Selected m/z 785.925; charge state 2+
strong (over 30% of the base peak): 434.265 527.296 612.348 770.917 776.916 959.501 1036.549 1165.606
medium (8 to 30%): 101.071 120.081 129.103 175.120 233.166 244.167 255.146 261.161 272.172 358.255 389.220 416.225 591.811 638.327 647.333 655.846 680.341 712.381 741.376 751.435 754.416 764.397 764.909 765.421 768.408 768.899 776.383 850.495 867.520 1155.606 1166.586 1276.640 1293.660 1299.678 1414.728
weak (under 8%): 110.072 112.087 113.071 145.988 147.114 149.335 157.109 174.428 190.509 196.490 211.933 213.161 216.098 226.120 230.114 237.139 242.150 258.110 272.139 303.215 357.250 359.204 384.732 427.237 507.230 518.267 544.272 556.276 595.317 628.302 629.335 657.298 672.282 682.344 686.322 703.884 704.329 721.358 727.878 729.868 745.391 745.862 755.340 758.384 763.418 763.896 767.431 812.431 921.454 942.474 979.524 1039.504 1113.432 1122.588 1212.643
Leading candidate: FLQEGEVRPVGSPR
Assignment confidence: 99%
PTMs: none; Elemental formula: C69H111N21O21; Theoretical neutral mass: 1569.8263 Da; Intensity explained: 64%; Bond coverage: 11 of 13; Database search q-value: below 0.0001; Source protein: Sigma-54 dependent transcriptional regulator/response regulator (DVU_0946, Q72DI3); Protein positions: 262-275; Organism: Nitratidesulfovibrio vulgaris; Residues the ladder does not order: G5-E6, P9-V10
Annotated peaks:
175.120  y1 +R
272.172  y2 +P
359.204  y3 +S
416.225  y4 +G
612.348  y6 +PV
384.732  y7^2+ +R
867.520  y8 +V
434.265  y8^2+
527.296  y10^2+ +GE
591.811  y11^2+ +E
655.846  y12^2+ +Q
712.381  y13^2+ +L
261.161  b2 +FL
389.220  b3 +Q
518.267  b4 +E
704.329  b6 +GE
959.501  b8 +VR
1155.606  b10 +PV
1212.643  b11 +G
1299.678  b12 +S
157.109  y1-18
255.146  y2-17
595.317  y6-17
751.435  y7-17
850.495  y8-17
979.524  y9-17
1036.549  y10-17
1165.606  y11-17
1293.660  y12-17
647.333  y12-17^2+
703.884  y13-17^2+
686.322  b6-18
942.474  b8-17
233.166  a2
776.916  parent-18^2+
230.114  QE-28 internal
242.150  LQ internal
258.110  QE internal
101.071  immonium Q
112.087  immonium R-17
120.081  immonium F

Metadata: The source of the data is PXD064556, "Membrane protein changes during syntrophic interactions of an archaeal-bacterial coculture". Organisms in this study: Nitratidesulfovibrio vulgaris str. Hildenborough and Methanococcus maripaludis S2. Sample details: material: whole cells; medium: CCMA medium, anaerobic, 37 °C; time: stationary phase. The peptides come from proteins digested with trypsin. MS2 spectra: HCD, acquired on Orbitrap Exploris 480.